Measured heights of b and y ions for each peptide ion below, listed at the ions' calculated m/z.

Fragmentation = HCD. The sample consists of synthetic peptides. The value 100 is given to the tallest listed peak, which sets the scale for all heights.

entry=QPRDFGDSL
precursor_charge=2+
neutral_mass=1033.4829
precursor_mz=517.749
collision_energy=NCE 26
peak_mz,Rel. Int.,assignment
132.102,86,y1+
219.134,100,y2+
334.161,5,y3+
382.220,2,b3+
408.685,5,b7++
452.201,42,b8++
453.719,2,y8++
497.247,3,b4+
538.251,8,y5+
644.315,6,b5+
701.337,17,b6+
809.379,3,y7+
816.363,55,b7+
903.396,50,b8+
906.432,9,y8+
//

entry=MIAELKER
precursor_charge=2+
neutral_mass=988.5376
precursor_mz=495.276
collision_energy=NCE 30
peak_mz,Rel. Int.,assignment
175.119,8,y1+
245.132,18,b2+
273.174,2,y4++
304.162,3,y2+
316.169,5,b3+
337.695,1,y5++
373.214,21,y6++
429.756,14,y7++
432.257,8,y3+
445.212,2,b4+
545.341,17,y4+
674.383,17,y5+
745.420,100,y6+
815.433,1,b7+
858.504,13,y7+
//

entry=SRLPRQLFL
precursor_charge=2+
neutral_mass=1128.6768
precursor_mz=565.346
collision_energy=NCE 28
peak_mz,Rel. Int.,assignment
132.102,9,y1+
244.140,45,b2+
279.170,47,y2+
305.693,29,b5++
357.224,14,b3+
369.722,25,b6++
426.264,28,b7++
499.798,58,b8++
610.378,13,b5+
676.414,9,y5+
773.467,63,y6+
886.551,100,y7+
//

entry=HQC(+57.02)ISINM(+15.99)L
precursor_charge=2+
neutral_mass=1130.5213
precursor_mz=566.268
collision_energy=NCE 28
peak_mz,Rel. Int.,assignment
132.102,18,y1+
266.125,24,b2+
279.137,33,y2+
393.180,31,y3+
426.155,9,b3+
427.203,14,b7++
500.721,83,b8++
539.240,44,b4+
626.271,35,b5+
739.356,48,b6+
853.398,100,b7+
1000.434,19,b8+
//

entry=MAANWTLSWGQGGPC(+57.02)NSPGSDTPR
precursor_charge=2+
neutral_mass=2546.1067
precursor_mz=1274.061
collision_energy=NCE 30
peak_mz,Rel. Int.,assignment
175.119,4,y1+
203.085,5,b2+
272.172,27,y2+
274.122,4,b3+
373.219,44,y3+
388.165,13,b4+
488.246,4,y4+
574.244,14,b5+
632.300,11,y6+
675.292,5,b6+
729.353,100,y7+
788.376,10,b7+
816.385,31,y8+
930.428,18,y9+
1187.511,33,y11+
1244.532,25,y12+
1301.554,55,y13+
1429.612,10,y14+
1486.634,66,y15+
1672.713,18,y16+
1759.745,16,y17+
//

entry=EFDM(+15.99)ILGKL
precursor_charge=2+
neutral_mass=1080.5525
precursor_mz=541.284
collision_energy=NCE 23
peak_mz,Rel. Int.,assignment
132.102,45,y1+
260.197,18,y2+
277.118,14,b2+
317.218,100,y3+
403.228,8,y7++
430.302,61,y4+
475.736,5,b8++
476.762,6,y8++
543.386,18,y5+
652.265,9,b5+
690.422,6,y6+
765.349,12,b6+
805.449,24,y7+
950.465,12,b8+
952.517,5,y8+
//

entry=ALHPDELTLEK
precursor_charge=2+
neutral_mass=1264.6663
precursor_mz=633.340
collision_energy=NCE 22
peak_mz,Rel. Int.,assignment
147.113,4,y1+
185.128,1,b2+
276.155,4,y2+
322.187,74,b3+
389.239,1,y3+
541.280,91,y9++
597.822,1,y10++
732.414,3,y6+
847.441,3,y7+
877.441,1,b8+
944.494,100,y8+
990.525,4,b9+
1081.552,4,y9+
1119.568,6,b10+
//

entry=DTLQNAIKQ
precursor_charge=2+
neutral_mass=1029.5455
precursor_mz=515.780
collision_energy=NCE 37
peak_mz,Rel. Int.,assignment
147.076,42,y1+
217.082,36,b2+
275.171,100,y2+
330.166,4,b3+
388.255,16,y3+
458.225,3,b4+
459.293,10,y4+
572.267,3,b5+
573.336,25,y5+
643.305,13,b6+
701.394,14,y6+
814.478,11,y7+
//

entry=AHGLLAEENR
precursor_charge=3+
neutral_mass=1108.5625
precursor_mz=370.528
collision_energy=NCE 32
peak_mz,Rel. Int.,assignment
175.119,36,y1+
209.103,48,b2+
266.125,100,b3+
289.162,68,y2+
379.209,82,b4+
418.204,80,y3+
492.293,50,b5+
547.247,73,y4+
563.330,17,b6+
618.284,31,y5+
692.373,1,b7+
//

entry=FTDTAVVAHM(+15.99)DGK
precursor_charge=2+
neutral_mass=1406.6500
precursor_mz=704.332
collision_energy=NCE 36
peak_mz,Rel. Int.,assignment
147.113,28,y1+
204.134,47,y2+
249.123,57,b2+
319.161,11,y3+
364.150,34,b3+
387.184,27,y7++
465.198,25,b4+
466.197,67,y4+
536.235,29,b5+
603.255,78,y5+
635.304,8,b6+
674.293,100,y6+
773.361,98,y7+
872.429,60,y8+
943.467,38,y9+
1044.514,18,y10+
1159.541,28,y11+
//

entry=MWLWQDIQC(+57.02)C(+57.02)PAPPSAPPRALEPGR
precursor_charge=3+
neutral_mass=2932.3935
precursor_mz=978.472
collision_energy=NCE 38
peak_mz,Rel. Int.,assignment
175.119,40,y1+
318.127,100,b2+
329.193,96,y3+
431.211,19,b3+
496.785,17,y9++
624.346,13,y12++
642.357,11,y6+
672.873,66,y13++
708.391,6,y14++
756.918,40,y15++
836.933,8,y16++
916.948,14,y17++
973.460,6,b7+
980.978,10,y18++
992.564,6,y9+
1037.520,30,y19++
1095.033,11,y20++
1252.102,6,y22++
1261.549,4,b9+
1344.738,5,y13+
//

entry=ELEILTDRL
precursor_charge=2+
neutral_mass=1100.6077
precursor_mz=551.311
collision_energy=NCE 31
peak_mz,Rel. Int.,assignment
132.102,18,y1+
243.134,23,b2+
288.203,13,y2+
372.177,10,b3+
403.230,10,y3+
504.278,65,y4+
617.362,100,y5+
730.446,50,y6+
859.488,60,y7+
//

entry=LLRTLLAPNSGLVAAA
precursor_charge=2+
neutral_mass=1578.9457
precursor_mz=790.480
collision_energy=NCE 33
peak_mz,Rel. Int.,assignment
161.092,16,y2+
227.175,5,b2+
232.129,9,y3+
331.198,4,y4+
383.277,6,b3+
439.795,4,b8++
484.324,3,b4+
496.816,7,b9++
568.843,47,b11++
597.408,9,b5+
625.385,27,b12++
674.919,8,b13++
710.492,39,b6+
781.529,100,b7+
799.431,11,y9+
870.468,4,y10+
878.582,2,b8+
992.625,10,b9+
1079.657,6,b10+
1136.679,60,b11+
1249.763,47,b12+
1348.831,15,b13+
1419.868,4,b14+
//

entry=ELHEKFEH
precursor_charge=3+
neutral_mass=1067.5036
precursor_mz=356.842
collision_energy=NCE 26
peak_mz,Rel. Int.,assignment
156.077,97,y1+
216.598,7,y3++
280.645,10,y4++
285.119,22,y2+
345.166,51,y5++
413.696,100,y6++
432.188,44,y3+
457.224,24,b7++
470.238,9,y7++
509.235,6,b4+
560.283,8,y4+
689.325,16,y5+
//